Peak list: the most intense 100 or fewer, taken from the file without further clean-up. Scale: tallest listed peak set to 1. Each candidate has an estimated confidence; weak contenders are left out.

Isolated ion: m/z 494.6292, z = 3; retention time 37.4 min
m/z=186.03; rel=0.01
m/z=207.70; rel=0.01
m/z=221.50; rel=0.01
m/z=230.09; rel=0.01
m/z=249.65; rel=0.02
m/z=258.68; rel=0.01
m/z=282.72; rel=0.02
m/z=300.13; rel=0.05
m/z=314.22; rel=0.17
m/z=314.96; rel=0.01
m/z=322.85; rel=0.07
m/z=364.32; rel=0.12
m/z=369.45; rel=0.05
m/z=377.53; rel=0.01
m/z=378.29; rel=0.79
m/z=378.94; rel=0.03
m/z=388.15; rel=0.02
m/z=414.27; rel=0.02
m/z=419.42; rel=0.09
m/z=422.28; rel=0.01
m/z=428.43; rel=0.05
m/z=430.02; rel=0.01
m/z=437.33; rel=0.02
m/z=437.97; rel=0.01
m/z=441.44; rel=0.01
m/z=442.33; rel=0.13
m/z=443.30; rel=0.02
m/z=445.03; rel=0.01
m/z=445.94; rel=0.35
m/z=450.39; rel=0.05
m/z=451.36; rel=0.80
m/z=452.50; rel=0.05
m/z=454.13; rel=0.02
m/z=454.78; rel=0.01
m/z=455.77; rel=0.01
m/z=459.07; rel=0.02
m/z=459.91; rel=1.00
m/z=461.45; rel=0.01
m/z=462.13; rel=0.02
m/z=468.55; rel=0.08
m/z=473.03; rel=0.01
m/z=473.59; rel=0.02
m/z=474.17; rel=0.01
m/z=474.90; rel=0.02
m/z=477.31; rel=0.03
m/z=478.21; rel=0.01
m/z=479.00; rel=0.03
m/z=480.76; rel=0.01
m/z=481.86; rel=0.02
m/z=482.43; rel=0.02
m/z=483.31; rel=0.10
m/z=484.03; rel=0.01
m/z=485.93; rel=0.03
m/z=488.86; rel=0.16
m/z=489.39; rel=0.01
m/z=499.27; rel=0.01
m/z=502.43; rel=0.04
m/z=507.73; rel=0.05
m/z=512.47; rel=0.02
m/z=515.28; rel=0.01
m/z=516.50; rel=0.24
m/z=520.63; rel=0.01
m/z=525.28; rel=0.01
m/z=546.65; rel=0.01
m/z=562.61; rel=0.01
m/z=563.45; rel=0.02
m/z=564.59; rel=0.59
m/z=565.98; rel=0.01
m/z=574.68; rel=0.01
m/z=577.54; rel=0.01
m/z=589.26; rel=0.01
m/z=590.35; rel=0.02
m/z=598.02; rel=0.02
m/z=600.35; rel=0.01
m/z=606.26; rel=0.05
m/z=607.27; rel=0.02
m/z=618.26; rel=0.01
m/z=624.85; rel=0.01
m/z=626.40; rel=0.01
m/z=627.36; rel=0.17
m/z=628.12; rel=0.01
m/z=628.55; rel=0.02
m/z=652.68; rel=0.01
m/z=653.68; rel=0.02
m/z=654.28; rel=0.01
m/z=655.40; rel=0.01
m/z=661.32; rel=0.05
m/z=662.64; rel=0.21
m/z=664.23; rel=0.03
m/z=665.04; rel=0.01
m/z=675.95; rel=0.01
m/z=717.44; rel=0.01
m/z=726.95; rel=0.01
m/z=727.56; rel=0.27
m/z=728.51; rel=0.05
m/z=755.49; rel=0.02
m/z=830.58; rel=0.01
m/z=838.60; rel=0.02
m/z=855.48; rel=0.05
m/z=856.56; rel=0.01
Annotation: 451.36: y1 +K[+304.2071], 564.59: y2 +L, 727.56: y3 +Y, 364.32: y3^2, 855.48: y4 +Q, 428.43: y4^2, 442.33: b1 +[+304.2071]-H, 627.36: b3 +GQ, 314.22: b3^2, 755.49: b4 +Q, 378.29: b4^2, 459.91: b5^2 +Y, 516.50: b6^2 +L, 419.42: y4-H2O^2, 488.86: precursor-H2O^3, 443.30: b1+i, 452.50: y1+i, 728.51: y3+i, 856.56: y4+i
Likeliest peptide: [+304.2071]-HGQQYLK[+304.2071] - 0.99
Calculated mass: 1480.8647 Da
Precursor error: +0.7 ppm
Backbone bonds with an ion: 5 of 6
Organism: Mus musculus

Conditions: The sample derives from Mus musculus. Conditions of this sample: material: retina; mixed conditions: nine mouse strains at 4, 12 and 18 months, both sexes, plus pooled carrier channel. Proteins were digested with trypsin. The measurements used Orbitrap Eclipse as the mass spectrometer and CID for fragmentation. Low-resolution MS/MS; allow 0.5 m/z on fragment masses.